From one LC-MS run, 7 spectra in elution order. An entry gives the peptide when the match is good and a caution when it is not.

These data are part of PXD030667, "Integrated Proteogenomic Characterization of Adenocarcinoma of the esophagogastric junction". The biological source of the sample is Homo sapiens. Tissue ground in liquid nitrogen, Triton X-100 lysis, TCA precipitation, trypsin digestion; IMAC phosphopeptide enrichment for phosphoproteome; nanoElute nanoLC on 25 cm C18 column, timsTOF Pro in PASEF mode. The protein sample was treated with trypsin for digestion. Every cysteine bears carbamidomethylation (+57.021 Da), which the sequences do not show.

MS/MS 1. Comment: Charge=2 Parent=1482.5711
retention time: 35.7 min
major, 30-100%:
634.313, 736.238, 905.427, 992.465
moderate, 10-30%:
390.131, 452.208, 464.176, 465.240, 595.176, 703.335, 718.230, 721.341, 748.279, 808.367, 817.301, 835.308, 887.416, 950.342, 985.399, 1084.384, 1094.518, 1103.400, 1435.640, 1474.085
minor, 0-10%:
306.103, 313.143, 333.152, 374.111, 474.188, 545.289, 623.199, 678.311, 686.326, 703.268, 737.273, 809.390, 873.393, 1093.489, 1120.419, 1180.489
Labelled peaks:
mz,ion
634.313,y6
721.341,y7
808.367,y8
905.427,y9
992.465,y10
1093.489,y11
873.393,y17++
736.238,b7
835.308,b8
950.342,b9
703.335,y7-H2O
887.416,y9-H2O
718.230,b7-H2O
817.301,b8-H2O
1120.419,b11-H3PO4
390.131,int(MEE)
Best hit: SGSMEEDVDTS(ph)PGGDYYTSPSSPTSSSR picked at isotope +1 (leaning) / SGSMEEDVDT(ph)SPGGDYYTSPSSPTSSSR picked at isotope +1 (doubtful)
Positional isomers that this scan does not fully resolve.

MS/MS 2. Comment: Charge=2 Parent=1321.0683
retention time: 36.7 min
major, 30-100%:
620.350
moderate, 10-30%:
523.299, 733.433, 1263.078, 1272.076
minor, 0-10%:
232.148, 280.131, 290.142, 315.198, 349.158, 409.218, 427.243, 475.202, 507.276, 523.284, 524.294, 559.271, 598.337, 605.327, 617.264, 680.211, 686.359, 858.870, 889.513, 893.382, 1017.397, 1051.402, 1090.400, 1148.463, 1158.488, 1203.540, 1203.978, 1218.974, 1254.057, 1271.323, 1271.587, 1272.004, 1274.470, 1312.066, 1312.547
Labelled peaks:
mz,ion
523.299,y5
620.350,y6
733.433,y7
889.513,y9
617.264,b6
409.218,y4-NH3
349.158,b4-H2O
1017.397,b10-H2O
1271.587,precursor-H3PO4++
1312.066,precursor-NH3++
Best hit: HAASYSSDSENQGS(ph)YSGVIPPPPGR picked at isotope +1 (doubtful) / HAASYSSDSENQGSYS(ph)GVIPPPPGR picked at isotope +1 (doubtful) / HAASYSS(ph)DSENQGSYSGVIPPPPGR picked at isotope +1 (doubtful) / HAASYSSDS(ph)ENQGSYSGVIPPPPGR picked at isotope +1 (doubtful)
Positional isomers that this scan does not fully resolve.

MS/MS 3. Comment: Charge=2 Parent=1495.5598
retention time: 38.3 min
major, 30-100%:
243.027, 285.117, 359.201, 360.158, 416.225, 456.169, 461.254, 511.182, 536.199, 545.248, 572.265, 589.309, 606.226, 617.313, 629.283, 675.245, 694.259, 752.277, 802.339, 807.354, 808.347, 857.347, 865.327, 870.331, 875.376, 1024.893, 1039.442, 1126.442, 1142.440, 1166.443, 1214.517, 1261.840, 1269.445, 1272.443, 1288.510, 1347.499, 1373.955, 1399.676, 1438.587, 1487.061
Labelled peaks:
mz,ion
359.201,y3
1269.445,y11-H2O
572.265,b6-H3PO4
875.376,b9-H3PO4
Best hit: S(ph)ISQSSTDSYSSAASYTDS(ph)SDDEVSPR picked at isotope +1 (doubtful) / SISQSSTDSYSSAASYTDS(ph)S(ph)DDEVSPR picked at isotope +1 (doubtful) / S(ph)ISQSSTDSYSSAASYTDSS(ph)DDEVSPR picked at isotope +1 (doubtful)
Positional isomers that this scan does not fully resolve.

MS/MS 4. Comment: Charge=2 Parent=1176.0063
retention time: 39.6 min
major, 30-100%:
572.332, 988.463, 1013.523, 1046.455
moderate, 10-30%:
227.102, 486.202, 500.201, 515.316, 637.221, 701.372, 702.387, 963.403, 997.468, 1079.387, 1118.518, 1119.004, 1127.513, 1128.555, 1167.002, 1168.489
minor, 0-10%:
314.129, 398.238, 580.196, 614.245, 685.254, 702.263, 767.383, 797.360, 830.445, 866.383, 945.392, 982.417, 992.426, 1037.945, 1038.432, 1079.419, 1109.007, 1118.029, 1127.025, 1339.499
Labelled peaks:
mz,ion
515.316,y5
572.332,y6
701.372,y7
1013.523,y10
1128.555,y11
1046.455,y20++
486.202,b4
702.263,b6
997.468,y20-H3PO4++
1037.945,y20-NH3++
685.254,b6-NH3
1127.025,precursor-H3PO4++
1167.002,precursor-H2O++
227.102,int(PE)
580.196,int(PSS(ph)LD)
Best hit: QMPESEGPSS(ph)LDPSQEGPTGLK (tentative) / QMPESEGPS(ph)SLDPSQEGPTGLK (doubtful)
Positional isomers that this scan does not fully resolve.

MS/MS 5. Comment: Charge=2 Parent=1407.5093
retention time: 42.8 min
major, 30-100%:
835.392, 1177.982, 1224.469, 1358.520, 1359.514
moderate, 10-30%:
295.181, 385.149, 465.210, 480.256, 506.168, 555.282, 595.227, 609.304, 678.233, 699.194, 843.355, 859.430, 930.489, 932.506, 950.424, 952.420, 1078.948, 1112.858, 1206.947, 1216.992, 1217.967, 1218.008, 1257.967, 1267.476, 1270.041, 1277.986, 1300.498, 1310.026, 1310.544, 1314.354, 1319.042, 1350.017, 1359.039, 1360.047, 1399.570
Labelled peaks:
mz,ion
480.256,y4
609.304,y5
835.392,y7
950.424,y8
1224.469,y21++
843.355,y15-H3PO4++
1358.520,precursor-H3PO4++
Best hit: GQT(ph)PLTEGS(ph)EDLDGHS(ph)DPEESFAR (tentative) / GQT(ph)PLT(ph)EGSEDLDGHS(ph)DPEESFAR (doubtful)
Positional isomers that this scan does not fully resolve.

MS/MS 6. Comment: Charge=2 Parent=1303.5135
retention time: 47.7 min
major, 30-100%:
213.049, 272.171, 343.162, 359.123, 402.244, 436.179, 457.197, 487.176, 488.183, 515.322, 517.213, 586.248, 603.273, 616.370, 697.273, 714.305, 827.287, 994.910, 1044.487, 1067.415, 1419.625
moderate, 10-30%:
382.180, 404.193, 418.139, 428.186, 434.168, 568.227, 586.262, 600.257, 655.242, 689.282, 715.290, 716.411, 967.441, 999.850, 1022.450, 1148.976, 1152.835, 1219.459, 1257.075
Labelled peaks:
mz,ion
402.244,y3
515.322,y4
616.370,y5
343.162,b3
457.197,b4
586.248,b5
714.305,b6
1419.625,y12-H3PO4
568.227,b5-H2O
697.273,b6-NH3
487.176,int(DNEQ)
Best hit: NLDNEQPDYDMDS(ph)EDETLLNR (leaning) / NLDNEQPDY(ph)DMDSEDETLLNR (doubtful)
Positional isomers that this scan does not fully resolve.

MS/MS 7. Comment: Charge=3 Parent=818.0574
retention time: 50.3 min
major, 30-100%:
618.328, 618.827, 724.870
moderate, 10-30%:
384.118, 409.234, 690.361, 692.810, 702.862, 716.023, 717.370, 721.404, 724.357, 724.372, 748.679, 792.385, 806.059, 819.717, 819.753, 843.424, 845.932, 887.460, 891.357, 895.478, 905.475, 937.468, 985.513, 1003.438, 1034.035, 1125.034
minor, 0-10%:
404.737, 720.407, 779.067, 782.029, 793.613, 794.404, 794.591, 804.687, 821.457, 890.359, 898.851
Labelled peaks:
mz,ion
409.234,y3
720.407,y6
618.328,y11++
724.372,y13++
985.513,y18++
1034.035,y19++
384.118,b3
890.359,b8
1003.438,b9
792.385,b8-H3PO4
905.475,b9-H3PO4
618.827,y11++ 13C
721.404,y6 13C
724.870,y13++ 13C
891.357,b8 13C
Best hit: T(ph)TTPPPSQIPDPPFSSPITPHR picked at isotope +2 (tentative) / TTT(ph)PPPSQIPDPPFSSPITPHR picked at isotope +2 (doubtful) / TT(ph)TPPPSQIPDPPFSSPITPHR picked at isotope +2 (doubtful)
Positional isomers that this scan does not fully resolve.